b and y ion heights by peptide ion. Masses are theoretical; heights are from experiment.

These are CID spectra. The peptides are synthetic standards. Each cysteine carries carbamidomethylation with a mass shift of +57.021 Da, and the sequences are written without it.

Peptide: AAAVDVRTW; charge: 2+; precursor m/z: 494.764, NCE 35
[143.081,4] b2
[205.097,11] y1
[214.119,27] b3
[281.161,1] y4++
[306.145,17] y2
[313.187,30] b4
[342.195,3] b7++
[388.208,2] y6++
[392.719,1] b8++
[423.727,30] y7++
[428.214,16] b5
[459.246,7] y8++
[462.246,19] y3
[527.282,12] b6
[561.314,23] y4
[676.341,100] y5
[683.383,19] b7
[775.410,30] y6
[784.431,16] b8
[846.447,28] y7
[917.484,1] y8